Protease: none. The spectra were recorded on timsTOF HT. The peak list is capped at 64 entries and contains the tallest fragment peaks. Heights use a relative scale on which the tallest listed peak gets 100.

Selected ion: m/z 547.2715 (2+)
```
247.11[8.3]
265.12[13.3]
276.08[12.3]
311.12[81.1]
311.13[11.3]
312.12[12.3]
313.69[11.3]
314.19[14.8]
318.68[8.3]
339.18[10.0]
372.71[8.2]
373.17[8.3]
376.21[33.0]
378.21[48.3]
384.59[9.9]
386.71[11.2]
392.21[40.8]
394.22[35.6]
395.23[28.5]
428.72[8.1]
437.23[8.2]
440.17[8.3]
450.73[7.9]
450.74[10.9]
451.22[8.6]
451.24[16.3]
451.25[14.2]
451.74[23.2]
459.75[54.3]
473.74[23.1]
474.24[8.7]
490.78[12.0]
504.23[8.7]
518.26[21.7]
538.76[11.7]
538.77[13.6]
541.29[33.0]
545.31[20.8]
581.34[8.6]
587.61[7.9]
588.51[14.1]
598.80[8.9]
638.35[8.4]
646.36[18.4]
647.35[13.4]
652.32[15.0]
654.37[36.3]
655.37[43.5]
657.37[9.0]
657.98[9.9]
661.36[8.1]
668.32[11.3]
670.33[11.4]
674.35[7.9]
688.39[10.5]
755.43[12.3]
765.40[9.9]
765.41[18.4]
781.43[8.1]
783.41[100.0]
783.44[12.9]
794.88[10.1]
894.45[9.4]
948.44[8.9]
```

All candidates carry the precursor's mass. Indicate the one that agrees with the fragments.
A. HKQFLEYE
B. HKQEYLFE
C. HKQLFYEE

HKQFLEYE, option A. Count of matched b and y ions: 8 for A, 2 for B and 4 for C.

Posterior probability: 0.99
Explained peaks:
y2: 311.12
y3: 440.17
b3: 394.22
b4: 541.29
b5: 654.37
b6: 783.41
b6++: 392.21
b7++: 473.74
b3-H2O: 376.21
b6-H2O: 765.41
p-NH3++: 538.76